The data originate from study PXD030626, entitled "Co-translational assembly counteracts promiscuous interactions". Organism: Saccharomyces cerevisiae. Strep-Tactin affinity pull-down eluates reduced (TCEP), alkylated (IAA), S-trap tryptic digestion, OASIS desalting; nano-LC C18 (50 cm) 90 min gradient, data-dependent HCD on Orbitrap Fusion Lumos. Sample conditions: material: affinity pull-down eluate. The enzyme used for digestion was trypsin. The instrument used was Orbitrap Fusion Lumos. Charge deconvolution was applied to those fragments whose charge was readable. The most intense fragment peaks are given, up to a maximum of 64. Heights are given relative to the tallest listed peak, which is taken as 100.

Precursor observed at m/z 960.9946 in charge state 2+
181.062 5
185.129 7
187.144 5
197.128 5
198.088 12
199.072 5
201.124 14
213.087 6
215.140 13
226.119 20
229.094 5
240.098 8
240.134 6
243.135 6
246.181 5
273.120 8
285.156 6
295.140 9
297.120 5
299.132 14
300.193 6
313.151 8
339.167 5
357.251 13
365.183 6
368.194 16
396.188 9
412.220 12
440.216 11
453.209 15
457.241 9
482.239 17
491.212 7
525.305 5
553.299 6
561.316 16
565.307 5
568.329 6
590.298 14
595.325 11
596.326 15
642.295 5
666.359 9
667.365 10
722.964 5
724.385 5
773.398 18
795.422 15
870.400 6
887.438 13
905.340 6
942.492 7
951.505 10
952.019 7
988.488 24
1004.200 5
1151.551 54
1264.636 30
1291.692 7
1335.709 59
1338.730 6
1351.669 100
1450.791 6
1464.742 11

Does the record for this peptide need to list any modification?
No modification to report.

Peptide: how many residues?
The peptide has 17 residues.

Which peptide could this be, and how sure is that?
LATGNISLYTNPDTVWR
Conf.: 99%

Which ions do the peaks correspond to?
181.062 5 unknown
185.129 7 b2
187.144 5 unknown
197.128 5 unknown
198.088 12 unknown
199.072 5 unknown
201.124 14 unknown
213.087 6 unknown
215.140 13 unknown
226.119 20 unknown
229.094 5 unknown
240.098 8 unknown
240.134 6 unknown
243.135 6 unknown
246.181 5 unknown
273.120 8 internal-TGN
285.156 6 internal-GNI
295.140 9 internal-TNP-H2O
297.120 5 unknown
299.132 14 unknown
300.193 6 unknown
313.151 8 internal-TNP
339.167 5 unknown
357.251 13 unknown
365.183 6 unknown
368.194 16 unknown
396.188 9 unknown
412.220 12 unknown
440.216 11 b5-NH3
453.209 15 unknown
457.241 9 b5
482.239 17 unknown
491.212 7 unknown
525.305 5 unknown
553.299 6 b6-NH3
561.316 16 y4
565.307 5 unknown
568.329 6 unknown
590.298 14 unknown
595.325 11 unknown
596.326 15 unknown
642.295 5 unknown
666.359 9 unknown
667.365 10 unknown
722.964 5 unknown
724.385 5 unknown
773.398 18 y6
795.422 15 unknown
870.400 6 unknown
887.438 13 y7
905.340 6 unknown
942.492 7 unknown
951.505 10 unknown
952.019 7 unknown
988.488 24 y8
1004.200 5 unknown
1151.551 54 y9
1264.636 30 y10
1291.692 7 unknown
1335.709 59 unknown
1338.730 6 unknown
1351.669 100 y11
1450.791 6 unknown
1464.742 11 y12

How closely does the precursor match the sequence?
From the calculated m/z, 960.9943, an error of +0.3 ppm follows.

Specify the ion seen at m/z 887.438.
Peak at m/z 887.438, assigned y7: the last 7 residues (NPDTVWR), charge 1+.